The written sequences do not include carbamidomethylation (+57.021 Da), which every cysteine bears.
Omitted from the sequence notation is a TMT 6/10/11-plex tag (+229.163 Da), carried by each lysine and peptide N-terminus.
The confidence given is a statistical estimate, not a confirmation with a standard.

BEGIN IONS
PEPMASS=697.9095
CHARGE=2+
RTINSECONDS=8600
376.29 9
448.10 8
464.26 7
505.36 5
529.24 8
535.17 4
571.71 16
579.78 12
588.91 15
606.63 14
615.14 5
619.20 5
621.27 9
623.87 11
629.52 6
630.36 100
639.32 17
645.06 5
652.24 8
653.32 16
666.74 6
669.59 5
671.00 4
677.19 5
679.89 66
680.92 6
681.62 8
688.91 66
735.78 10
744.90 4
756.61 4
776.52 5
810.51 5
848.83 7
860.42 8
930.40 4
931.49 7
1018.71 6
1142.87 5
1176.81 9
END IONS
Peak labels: 464.26 -> y5 | 535.17 -> y6 | 606.63 -> y7 | 776.52 -> y9 | 860.42 -> b6 | 931.49 -> b7 | 1018.71 -> b8 | 1176.81 -> b10 | 688.91 -> precursor-H2O²⁺
Leading candidate: LLYLGAASGTTV - 99%
Molecular formula: C61[13C]4H108N13[15N]O19; Precursor error: +1.8 ppm; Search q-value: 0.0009; Organism: Paratrimastix pyriformis; Peptide ends: one end was not made by the enzyme

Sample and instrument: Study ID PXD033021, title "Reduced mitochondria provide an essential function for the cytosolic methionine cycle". Derived from Paratrimastix pyriformis. Experimental condition: material: cells; tmt channels: differential centrifugation subcellular fractions (LOPIT). Protease used: trypsin. Mass spectrometer Orbitrap Fusion, fragmentation CID. Low-resolution MS/MS; allow 0.5 m/z on fragment masses.